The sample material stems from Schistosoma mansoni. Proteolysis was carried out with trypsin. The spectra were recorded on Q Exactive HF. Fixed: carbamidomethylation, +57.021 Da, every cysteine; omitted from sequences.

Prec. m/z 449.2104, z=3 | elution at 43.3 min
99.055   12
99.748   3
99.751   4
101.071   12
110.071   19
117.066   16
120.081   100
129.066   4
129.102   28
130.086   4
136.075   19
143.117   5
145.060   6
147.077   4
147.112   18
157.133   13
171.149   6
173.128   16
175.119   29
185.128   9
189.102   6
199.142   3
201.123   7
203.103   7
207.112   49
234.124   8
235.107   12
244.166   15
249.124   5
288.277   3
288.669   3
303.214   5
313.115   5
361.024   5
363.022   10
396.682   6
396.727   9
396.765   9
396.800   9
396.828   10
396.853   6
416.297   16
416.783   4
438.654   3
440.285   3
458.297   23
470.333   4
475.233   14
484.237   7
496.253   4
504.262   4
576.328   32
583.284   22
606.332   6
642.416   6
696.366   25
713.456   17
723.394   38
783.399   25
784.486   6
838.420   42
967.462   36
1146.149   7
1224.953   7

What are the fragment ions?
- 175.119: y1 +R
- 303.214: y2 +K
- 416.297: y3 +L
- 576.328: y4 +C
- 288.669: y4 2+
- 723.394: y5 +F
- 838.420: y6 +D
- 967.462: y7 +E
- 484.237: y7 2+
- 145.060: b2 +GS
- 475.233: y7-H2O 2+
- 117.066: a2
- 120.081: imm(F)

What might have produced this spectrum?
GSSFEDFCLKR (0.99)
Further peaks fit a co-eluting peptide: IAAAIPTIK (2+), giving y1 147.112, b2 185.128, b5 440.285, y4 458.297, y6 642.416, y7 713.456, y8 784.486